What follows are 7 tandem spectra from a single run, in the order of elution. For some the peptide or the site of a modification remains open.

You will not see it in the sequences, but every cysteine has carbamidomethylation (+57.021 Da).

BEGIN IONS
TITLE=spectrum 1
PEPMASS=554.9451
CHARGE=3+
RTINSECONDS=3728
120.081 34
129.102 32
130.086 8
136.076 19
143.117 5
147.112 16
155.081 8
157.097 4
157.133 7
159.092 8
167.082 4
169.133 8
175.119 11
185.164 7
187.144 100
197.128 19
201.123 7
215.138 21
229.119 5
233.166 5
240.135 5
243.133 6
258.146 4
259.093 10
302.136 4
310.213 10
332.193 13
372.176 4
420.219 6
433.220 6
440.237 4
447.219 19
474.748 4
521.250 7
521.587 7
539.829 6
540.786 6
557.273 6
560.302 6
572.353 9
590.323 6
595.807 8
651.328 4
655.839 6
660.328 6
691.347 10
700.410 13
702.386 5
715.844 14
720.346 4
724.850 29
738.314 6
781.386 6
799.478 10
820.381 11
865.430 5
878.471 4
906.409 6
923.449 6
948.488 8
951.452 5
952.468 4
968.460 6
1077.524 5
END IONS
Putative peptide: TIEELEKEMLN(deam)GQK
Match confidence: 99%
Runners-up: none found
Intensity explained: 57%
Ion assignments:
- 187.144: a(2)
- 129.102: y(1)-H2O
- 724.850: y(12)++
- 215.138: b(2)
- 197.128: b(2)-H2O
- 447.219: y(4)
- 147.112: y(1)
- 715.844: y(12)-H2O++
- 332.193: y(3)
- 820.381: y(7)
- 691.347: y(6)
- 259.093: internal EE
- 130.086: y(1)-NH3
- 948.488: y(8)
- 595.807: y(10)++
- 201.123: internal LN(deam)-CO
- 660.328: y(11)++
- 243.133: internal IE
- 781.386: y(13)++
- 560.302: y(5)
- 1077.524: y(9)
- 229.119: internal LN(deam)
- 372.176: internal IEE
- 258.146: y(2)-NH3
- 651.328: y(11)-H2O++
- 474.748: y(8)++

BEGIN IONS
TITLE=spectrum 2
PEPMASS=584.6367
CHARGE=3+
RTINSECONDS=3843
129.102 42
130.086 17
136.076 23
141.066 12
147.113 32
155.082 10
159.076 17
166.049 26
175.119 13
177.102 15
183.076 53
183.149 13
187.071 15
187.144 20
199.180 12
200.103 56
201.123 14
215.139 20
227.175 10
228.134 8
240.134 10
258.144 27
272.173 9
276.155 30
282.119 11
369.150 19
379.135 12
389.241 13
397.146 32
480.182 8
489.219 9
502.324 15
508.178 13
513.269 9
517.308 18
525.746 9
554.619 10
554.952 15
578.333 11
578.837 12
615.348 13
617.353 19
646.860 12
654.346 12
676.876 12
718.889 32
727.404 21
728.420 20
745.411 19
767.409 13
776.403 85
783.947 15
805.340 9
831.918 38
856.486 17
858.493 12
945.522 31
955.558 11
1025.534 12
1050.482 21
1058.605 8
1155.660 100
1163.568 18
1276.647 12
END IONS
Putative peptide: AQDGSHPLSLQDLIEK as its M+1 isotope
Match confidence: 90%
Runners-up: none found
Intensity explained: 61%
Ion assignments:
- 1155.660: y(10)
- 776.403: y(14)++
- 200.103: b(2)
- 183.076: b(2)-NH3
- 129.102: y(1)-H2O
- 831.918: y(15)-NH3++
- 718.889: y(13)++
- 397.146: internal DGSH
- 147.113: y(1)
- 945.522: y(8)
- 276.155: y(2)
- 258.144: y(2)-H2O
- 727.404: y(6)-H2O
- 617.353: y(5)
- 745.411: y(6)
- 130.086: y(1)-NH3
- 502.324: y(4)
- 201.123: internal LS
- 389.241: y(3)
- 199.180: internal LI-CO
- 578.837: y(10)++ isotope
- 646.860: y(11)++
- 858.493: y(7)
- 654.346: internal PLSLQD
- 578.333: y(10)++
- 282.119: internal GSH
- 227.175: internal LI
- 1058.605: y(9)

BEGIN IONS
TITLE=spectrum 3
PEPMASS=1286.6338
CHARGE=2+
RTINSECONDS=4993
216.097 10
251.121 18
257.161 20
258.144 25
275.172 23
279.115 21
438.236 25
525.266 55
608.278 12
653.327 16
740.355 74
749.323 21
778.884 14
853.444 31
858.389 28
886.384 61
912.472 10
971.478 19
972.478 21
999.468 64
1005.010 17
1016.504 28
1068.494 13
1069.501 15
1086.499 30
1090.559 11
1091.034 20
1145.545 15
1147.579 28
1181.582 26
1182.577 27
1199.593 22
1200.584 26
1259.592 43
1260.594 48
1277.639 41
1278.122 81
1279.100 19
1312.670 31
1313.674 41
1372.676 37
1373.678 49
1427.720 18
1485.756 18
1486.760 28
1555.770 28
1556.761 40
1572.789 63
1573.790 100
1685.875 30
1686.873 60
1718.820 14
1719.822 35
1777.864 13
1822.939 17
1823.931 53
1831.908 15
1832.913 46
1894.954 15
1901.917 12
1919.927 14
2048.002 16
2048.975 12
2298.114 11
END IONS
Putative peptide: MFLGDNAHLSIIN(deam)EYLSQSYQK
Match confidence: 90%
Runners-up: none found
Intensity explained: 81%
Ion assignments:
- 1573.790: y(13)
- 1278.122: prec-NH3++
- 740.355: y(6)
- 999.468: b(9)
- 886.384: b(8)
- 1686.873: y(14)
- 525.266: y(4)
- 1823.931: y(15)
- 1373.678: y(11)
- 1260.594: y(10)
- 1832.913: b(16)
- 1277.639: prec-H2O++
- 1313.674: b(12) isotope
- 1556.761: b(14)
- 1719.822: b(15)
- 1312.670: b(12)
- 853.444: y(7)
- 1086.499: b(10)
- 1555.770: y(13)-H2O
- 1147.579: y(20)++
- 1016.504: y(8)
- 1486.760: y(12)
- 1182.577: b(11)-NH3
- 1181.582: b(11)-H2O
- 438.236: y(3)
- 258.144: y(2)-NH3
- 275.172: y(2)
- 1199.593: b(11)
- 972.478: a(9) isotope
- 279.115: b(2)
- 749.323: b(7)
- 257.161: y(2)-H2O
- 1091.034: y(19)++
- 971.478: a(9)
- 251.121: a(2)
- 1427.720: b(13)
- 1005.010: y(17)++
- 653.327: y(5)
- 2048.002: b(18)
- 1069.501: b(10)-NH3
- 1145.545: y(9)
- 1894.954: y(16)
- 1919.927: b(17)
- 778.884: b(14)++
- 1068.494: b(10)-H2O
- 1901.917: b(17)-H2O
- 2298.114: b(20)
- 216.097: internal SQ
- 912.472: y(15)++

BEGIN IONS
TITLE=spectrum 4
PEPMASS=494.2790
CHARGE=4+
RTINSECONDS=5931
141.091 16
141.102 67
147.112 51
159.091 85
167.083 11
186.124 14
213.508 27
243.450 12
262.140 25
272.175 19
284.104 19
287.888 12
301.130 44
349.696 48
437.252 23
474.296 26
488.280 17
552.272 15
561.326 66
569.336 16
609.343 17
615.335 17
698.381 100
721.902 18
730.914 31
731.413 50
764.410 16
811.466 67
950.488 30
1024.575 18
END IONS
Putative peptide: IWNVHSVLNVLHSLVDK as its M+1 isotope
Match confidence: 90%
Runners-up: none found
Intensity explained: 70%
Ion assignments:
- 698.381: y(6)
- 159.091: immonium W
- 811.466: y(7)
- 561.326: y(5)
- 147.112: y(1)
- 731.413: y(13)++ isotope
- 349.696: y(6)++
- 301.130: internal WN
- 730.914: y(13)++
- 474.296: y(4)
- 262.140: y(2)
- 437.252: internal HSVL
- 272.175: a(2)
- 1024.575: y(9)
- 721.902: y(13)-H2O++
- 569.336: y(10)++

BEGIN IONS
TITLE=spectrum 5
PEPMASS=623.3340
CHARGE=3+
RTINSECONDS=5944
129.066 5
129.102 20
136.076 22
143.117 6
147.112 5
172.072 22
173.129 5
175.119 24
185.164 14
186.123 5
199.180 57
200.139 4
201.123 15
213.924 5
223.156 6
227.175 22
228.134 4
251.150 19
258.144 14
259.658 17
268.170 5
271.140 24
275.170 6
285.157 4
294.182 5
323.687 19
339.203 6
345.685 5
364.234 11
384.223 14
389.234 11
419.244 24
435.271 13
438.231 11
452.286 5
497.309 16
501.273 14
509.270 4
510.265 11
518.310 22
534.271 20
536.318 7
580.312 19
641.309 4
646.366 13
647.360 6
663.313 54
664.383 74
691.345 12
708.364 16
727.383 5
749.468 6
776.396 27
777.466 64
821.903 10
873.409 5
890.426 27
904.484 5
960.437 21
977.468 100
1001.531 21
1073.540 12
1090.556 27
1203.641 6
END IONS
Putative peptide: HLIATQLLSNLEDIMR as its M+1 isotope
Match confidence: 90%
Runners-up: none found
Intensity explained: 67%
Ion assignments:
- 977.468: y(8)
- 664.383: b(6)
- 777.466: b(7)
- 199.180: internal LI-CO
- 663.313: y(5)
- 776.396: y(6)
- 1090.556: y(9)
- 419.244: y(3)
- 175.119: y(1)
- 518.310: b(5)-H2O
- 227.175: internal LI
- 960.437: y(8)-NH3
- 534.271: y(4)
- 251.150: b(2)
- 323.687: b(6)-H2O++
- 259.658: b(5)-H2O++
- 708.364: y(12)-NH3++
- 201.123: internal LS
- 646.366: b(6)-H2O
- 435.271: b(4)
- 1073.540: y(9)-NH3
- 364.234: b(3)
- 389.234: b(7)++
- 536.318: b(5)
- 749.468: a(7)
- 1203.641: y(10)
- 223.156: a(2)
- 873.409: y(7)-NH3
- 173.129: internal LS-CO
- 228.134: internal NL
- 200.139: internal NL-CO

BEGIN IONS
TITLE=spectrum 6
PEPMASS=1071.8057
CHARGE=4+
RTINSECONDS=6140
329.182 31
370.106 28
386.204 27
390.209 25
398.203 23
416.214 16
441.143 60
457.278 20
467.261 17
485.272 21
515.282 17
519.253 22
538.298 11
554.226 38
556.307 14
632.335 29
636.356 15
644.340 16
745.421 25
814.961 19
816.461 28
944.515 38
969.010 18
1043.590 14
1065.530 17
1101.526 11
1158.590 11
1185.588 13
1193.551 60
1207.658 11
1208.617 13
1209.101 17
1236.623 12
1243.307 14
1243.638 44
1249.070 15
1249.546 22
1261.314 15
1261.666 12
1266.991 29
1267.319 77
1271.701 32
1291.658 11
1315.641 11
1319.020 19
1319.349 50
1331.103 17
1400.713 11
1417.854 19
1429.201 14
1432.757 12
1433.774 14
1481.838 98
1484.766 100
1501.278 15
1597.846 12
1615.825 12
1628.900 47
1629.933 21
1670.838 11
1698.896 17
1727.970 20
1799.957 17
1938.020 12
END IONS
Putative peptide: SLQGVAGVQDVEVHLEDQMVLVHTTLPSQEVQALLEGTGR as its M+1 isotope
Match confidence: 50%
Runners-up: SLQGVAGVQ(deam)DVEVHLEDQMVLVHTTLPSQEVQALLEGTGR [25%]; SLQGVAGVQDVEVHLEDQ(deam)MVLVHTTLPSQEVQALLEGTGR [15%]
Ion assignments (best match):
- 1484.766: y(14)
- 1267.319: y(35)+++ isotope
- 1319.349: y(37)+++ isotope
- 1243.638: y(34)+++ isotope
- 944.515: y(9)
- 329.182: b(3)
- 1266.991: y(35)+++
- 632.335: y(6)
- 816.461: y(8)
- 386.204: b(4)
- 745.421: y(7)
- 390.209: y(4)
- 519.253: y(5)
- 485.272: b(5)
- 457.278: a(5)
- 1319.020: y(37)+++
- 969.010: y(18)++
- 467.261: b(5)-H2O
- 1799.957: y(17)
- 1698.896: y(16)
- 1501.278: y(27)++
- 1243.307: y(34)+++
- 1043.590: y(10)
- 556.307: b(6)
- 1432.757: y(26)++
- 1597.846: y(15)
- 538.298: b(6)-H2O

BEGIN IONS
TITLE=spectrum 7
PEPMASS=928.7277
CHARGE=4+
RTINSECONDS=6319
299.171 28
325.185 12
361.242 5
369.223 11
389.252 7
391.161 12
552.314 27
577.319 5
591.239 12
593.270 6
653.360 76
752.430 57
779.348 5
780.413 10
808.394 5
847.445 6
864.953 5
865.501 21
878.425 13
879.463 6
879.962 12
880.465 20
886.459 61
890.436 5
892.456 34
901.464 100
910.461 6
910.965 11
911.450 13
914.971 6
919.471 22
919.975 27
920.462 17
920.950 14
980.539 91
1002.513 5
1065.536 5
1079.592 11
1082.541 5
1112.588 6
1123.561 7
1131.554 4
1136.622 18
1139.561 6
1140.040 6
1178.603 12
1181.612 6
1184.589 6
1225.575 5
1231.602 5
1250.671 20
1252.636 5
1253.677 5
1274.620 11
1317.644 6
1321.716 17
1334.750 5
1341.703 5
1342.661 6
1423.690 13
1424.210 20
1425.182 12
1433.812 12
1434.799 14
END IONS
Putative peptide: VAQYMADVLEDSKDKVQENLLANGVDLVTYITR as its M+1 isotope
Match confidence: 85%
Runners-up: none found
Intensity explained: 41%
Ion assignments:
- 980.539: y(8)
- 653.360: y(5)
- 752.430: y(6)
- 299.171: b(3)
- 552.314: y(4)
- 865.501: y(7)
- 1250.671: y(11)
- 1136.622: y(10)
- 1321.716: y(12)
- 1434.799: y(13)
- 878.425: b(8)
- 1423.690: b(26)++
- 1079.592: y(9)
- 389.252: y(3)
- 593.270: b(5)
- 779.348: b(7)

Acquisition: The sample comes from Homo sapiens. Recorded for this sample: material: lung tissue; clinical group: lung adenocarcinoma tumor; method: nanoLC-MS/MS, Q Exactive Plus, data-dependent, label-free. Proteins were digested with trypsin. Ions fragmented via HCD.